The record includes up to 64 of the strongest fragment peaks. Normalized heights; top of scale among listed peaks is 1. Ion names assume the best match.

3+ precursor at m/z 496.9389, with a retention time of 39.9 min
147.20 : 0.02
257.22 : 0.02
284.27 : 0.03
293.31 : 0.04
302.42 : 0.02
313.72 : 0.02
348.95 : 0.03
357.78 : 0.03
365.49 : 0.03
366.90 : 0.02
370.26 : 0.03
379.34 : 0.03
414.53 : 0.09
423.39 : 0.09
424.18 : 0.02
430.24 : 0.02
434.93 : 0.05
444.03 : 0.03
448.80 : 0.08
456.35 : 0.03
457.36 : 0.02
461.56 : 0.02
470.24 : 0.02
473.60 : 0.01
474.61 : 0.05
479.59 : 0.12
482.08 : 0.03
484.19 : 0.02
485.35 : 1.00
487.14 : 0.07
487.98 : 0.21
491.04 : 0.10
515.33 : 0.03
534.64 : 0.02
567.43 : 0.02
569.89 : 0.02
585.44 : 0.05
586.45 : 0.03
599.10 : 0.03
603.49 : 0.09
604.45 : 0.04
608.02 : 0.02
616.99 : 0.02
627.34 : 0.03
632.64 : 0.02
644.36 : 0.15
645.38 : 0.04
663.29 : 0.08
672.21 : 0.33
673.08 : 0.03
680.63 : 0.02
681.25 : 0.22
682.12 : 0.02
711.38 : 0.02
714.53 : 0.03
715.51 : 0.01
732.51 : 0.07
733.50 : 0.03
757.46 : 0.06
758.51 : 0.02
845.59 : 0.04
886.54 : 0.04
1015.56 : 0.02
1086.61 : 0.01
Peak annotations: no assignments
Leading candidate: unassigned
Precursor neutral mass: 1487.795 Da

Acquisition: Sample species: Mus musculus. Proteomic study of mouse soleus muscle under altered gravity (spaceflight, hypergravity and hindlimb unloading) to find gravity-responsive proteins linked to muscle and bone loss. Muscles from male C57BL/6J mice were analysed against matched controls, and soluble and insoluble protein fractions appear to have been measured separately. Experimental condition: strain: C57BL/6J; material: soleus muscle; treatment: hindlimb unloading. enzyme=trypsin. Instrument | LTQ Orbitrap Elite. Expect fragment mass errors of up to 0.5 m/z.